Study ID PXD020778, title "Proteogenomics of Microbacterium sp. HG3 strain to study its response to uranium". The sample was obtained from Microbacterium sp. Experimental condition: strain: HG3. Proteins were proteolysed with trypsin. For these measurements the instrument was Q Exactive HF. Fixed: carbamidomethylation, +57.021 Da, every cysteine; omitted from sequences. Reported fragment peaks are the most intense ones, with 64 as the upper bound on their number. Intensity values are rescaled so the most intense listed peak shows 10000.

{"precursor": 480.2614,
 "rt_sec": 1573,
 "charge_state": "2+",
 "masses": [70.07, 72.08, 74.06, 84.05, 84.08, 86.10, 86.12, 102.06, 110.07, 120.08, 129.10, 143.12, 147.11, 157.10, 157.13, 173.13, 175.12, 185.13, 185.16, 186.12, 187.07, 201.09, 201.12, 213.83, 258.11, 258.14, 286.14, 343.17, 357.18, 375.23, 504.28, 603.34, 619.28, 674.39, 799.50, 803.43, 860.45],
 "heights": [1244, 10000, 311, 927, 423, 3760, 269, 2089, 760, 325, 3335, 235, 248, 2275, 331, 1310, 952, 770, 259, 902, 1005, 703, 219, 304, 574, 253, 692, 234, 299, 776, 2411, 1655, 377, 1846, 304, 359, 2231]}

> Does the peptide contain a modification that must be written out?
Nope.

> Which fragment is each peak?
72.08 imm V, 84.05 imm E-18, 86.10 imm L/I, 102.06 imm E, 129.10 a2, 157.10 b2, 173.13 internal SL-28, 175.12 y1, 187.07 internal GE, 201.09 internal EA, 201.12 internal SL, 258.11 internal GEA, 258.14 a3, 286.14 b3, 357.18 b4, 375.23 y3, 504.28 y4, 603.34 y5, 674.39 y6, 803.43 y7, 860.45 y8

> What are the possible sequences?
VGEAVESLR
Est. probability: 99%
Other possibilities: nothing close

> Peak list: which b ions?
b2, b3 and b4.

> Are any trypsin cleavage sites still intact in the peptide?
Zero missed sites.

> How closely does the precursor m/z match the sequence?
The m/z calculates to 480.2615, so the error is -0.1 ppm.